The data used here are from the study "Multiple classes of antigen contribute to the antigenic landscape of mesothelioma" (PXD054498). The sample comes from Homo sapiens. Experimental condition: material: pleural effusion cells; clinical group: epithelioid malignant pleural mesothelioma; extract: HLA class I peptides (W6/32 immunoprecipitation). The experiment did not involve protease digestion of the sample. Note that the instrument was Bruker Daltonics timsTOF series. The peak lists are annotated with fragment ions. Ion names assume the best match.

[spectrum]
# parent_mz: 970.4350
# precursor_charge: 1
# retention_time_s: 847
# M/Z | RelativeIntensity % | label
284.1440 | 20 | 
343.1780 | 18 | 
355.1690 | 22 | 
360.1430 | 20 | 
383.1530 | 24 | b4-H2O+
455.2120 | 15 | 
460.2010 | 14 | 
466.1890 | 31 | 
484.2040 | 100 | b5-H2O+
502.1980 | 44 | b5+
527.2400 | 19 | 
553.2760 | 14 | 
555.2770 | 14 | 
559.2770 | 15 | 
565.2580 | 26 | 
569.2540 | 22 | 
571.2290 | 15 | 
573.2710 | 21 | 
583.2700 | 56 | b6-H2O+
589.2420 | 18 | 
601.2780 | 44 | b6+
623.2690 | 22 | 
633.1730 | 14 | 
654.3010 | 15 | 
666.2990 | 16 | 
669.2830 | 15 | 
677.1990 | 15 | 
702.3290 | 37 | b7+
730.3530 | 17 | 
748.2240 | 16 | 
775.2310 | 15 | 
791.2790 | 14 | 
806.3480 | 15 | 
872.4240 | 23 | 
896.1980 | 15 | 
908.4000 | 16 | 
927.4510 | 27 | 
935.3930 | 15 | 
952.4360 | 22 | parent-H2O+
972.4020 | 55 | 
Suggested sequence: EEAATVTSY [very likely]
Modified residues: none; Formula: C41H63N9O18; Precursor error: -1.4 ppm; Share of listed intensity explained: 34%; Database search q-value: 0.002; From protein: Helicase MOV-10 (MOV10, Q9HCE1); Species: Homo sapiens